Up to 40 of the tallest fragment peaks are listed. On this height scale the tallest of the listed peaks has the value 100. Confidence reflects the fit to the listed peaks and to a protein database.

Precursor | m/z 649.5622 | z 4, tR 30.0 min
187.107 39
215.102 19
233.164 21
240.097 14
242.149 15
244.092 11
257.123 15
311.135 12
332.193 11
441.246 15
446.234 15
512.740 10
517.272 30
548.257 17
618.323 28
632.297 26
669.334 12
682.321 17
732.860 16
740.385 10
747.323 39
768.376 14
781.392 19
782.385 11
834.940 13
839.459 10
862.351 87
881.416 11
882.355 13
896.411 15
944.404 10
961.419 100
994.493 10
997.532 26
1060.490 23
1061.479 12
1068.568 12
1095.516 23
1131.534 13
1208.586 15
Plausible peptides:
1. DVKQFYDQALQQAVVDDDANNAK - near certain, 99%
Mods: none
Chemical formula: C111H171N31O41
Monoisotopic mass: 2594.2249 Da
Matched intensity: 76%
Bonds covered: 16 of 22
Organism: Homo sapiens
Precursor neutral mass: 2594.220 Da
Stretches of unproven order: D1-V2, K3-F5, N21-K23
Interpreted peaks:
- y3, 332.193
- y4, 446.234
- y5, 517.272
- y6, 632.297
- y7, 747.323
- y8, 862.351
- y9, 961.419
- y10, 1060.490
- y11, 1131.534
- b2, 215.102
- b5, 618.323
- b6, 781.392
- b7, 896.411
- b8²⁺, 512.740
- b9, 1095.516
- b9²⁺, 548.257
- b10, 1208.586
- b12²⁺, 732.860
- b13²⁺, 768.376
- a2, 187.107
- int(LQ), 242.149
- int(DQ), 244.092
- int(QQ), 257.123
- int(FY), 311.135
- int(QALQ), 441.246

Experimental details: Sample organism: Homo sapiens. Sample conditions: material: extracellular vesicles from monocyte-derived macrophages. The enzyme used for digestion was trypsin. The data were collected using HCD fragmentation.